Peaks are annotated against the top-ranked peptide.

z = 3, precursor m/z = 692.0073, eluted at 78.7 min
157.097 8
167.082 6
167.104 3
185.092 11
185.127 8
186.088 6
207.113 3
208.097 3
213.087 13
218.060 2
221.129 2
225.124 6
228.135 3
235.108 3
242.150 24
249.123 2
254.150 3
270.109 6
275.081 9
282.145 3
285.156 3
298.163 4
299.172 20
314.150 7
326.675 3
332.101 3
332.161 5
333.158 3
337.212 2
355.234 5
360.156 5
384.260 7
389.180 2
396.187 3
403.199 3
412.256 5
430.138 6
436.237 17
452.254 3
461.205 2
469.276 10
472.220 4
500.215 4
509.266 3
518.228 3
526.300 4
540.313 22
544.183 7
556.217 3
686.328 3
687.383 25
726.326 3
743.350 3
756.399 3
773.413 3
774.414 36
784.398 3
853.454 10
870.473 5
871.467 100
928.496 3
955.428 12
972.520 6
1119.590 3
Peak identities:
ion	m/z
y1 +R[Label:13C(6)15N(4)]	185.127
y3 +LG	355.234
y4 +N	469.276
y5 +A	540.313
y6 +F	687.383
y7 +S	774.414
y8 +P	871.467
y8^2	436.237
y9 +T	972.520
y10 +F	1119.590
b2 +LQ	242.150
b3 +G	299.172
b4 +I	412.256
b5 +N	526.300
b6 +C[Carbamidomethyl]	686.328
b7 +G	743.350
b9 +PD	955.428
y4-17	452.254
y7-18	756.399
y8-18	853.454
b2-17	225.124
b3-17	282.145
b7-17	726.326
a4	384.260
PS-28 internal	157.097
PS-18 internal	167.082
PS internal	185.092
QG internal	186.088
SF-28 internal	207.113
PD internal	213.087
C[Carbamidomethyl]G internal	218.060
FT-28 internal	221.129
IN internal	228.135
SF internal	235.108
FT internal	249.123
GPD internal	270.109
NC[Carbamidomethyl] internal	275.081
GIN internal	285.156
PSF-18 internal	314.150
NC[Carbamidomethyl]G internal	332.101
PSF internal	332.161
FAN internal	333.158
PDF internal	360.156
PSFA internal	403.199
C[Carbamidomethyl]GPD internal	430.138
PDFT internal	461.205
Proposed peptides:
- LQGINC[Carbamidomethyl]GPDFTPSFANLGR[Label:13C(6)15N(4)] (secure)
Mods: carbamidomethylation on C6 and a heavy SILAC label on R19
Elemental formula: C84[13C]6H138N22[15N]4O28S
Calculated monoisotopic mass: 2072.9977 Da
Error: +1.1 ppm
Bonds covered: 15 of 18
Protein: Eukaryotic translation initiation factor 4 gamma 1 (EIF4G1, Q04637)
Residues: 657-675
Observed mass: 2073.000 Da
Residues whose order the peaks leave open: L1-Q2, P8-D9, L17-G18

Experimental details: Organism(s): Homo sapiens. The proteins had been digested by trypsin. Acquisition instrument: Q Exactive.